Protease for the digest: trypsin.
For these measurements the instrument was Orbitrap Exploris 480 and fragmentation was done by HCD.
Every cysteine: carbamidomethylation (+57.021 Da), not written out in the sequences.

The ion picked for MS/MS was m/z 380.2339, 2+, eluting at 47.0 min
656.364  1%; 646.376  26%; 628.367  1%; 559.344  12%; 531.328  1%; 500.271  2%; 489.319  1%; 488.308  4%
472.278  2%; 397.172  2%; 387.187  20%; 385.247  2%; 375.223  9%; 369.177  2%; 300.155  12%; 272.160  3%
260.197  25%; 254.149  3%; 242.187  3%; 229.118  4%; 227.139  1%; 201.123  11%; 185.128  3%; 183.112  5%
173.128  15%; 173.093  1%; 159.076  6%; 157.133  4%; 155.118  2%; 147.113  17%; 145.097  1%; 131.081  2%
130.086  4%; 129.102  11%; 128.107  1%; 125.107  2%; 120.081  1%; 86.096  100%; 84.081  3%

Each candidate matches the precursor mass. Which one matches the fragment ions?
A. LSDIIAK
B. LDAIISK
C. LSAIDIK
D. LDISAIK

Answer C: LSAIDIK. Counting the matched b and y ions gives 4 for A, 4 for B, 10 for C and 5 for D.

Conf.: 99%
Explained peaks: 147.113 = y1+, 260.197 = y2+, 375.223 = y3+, 488.308 = y4+, 559.344 = y5+, 646.376 = y6+, 201.123 = b2+, 272.160 = b3+, 385.247 = b4+, 500.271 = b5+, 129.102 = y1-H2O+, 130.086 = y1-NH3+, 242.187 = y2-H2O+, 628.367 = y6-H2O+, 183.112 = b2-H2O+, 254.149 = b3-H2O+, 173.128 = a2+, 472.278 = a5+, 131.081 = internal SA-CO, 157.133 = internal AI-CO, 159.076 = internal SA, 185.128 = internal AI, 229.118 = internal ID, 300.155 = internal AID, 387.187 = internal SAID, 84.081 = immonium K-NH3, 86.096 = immonium L/I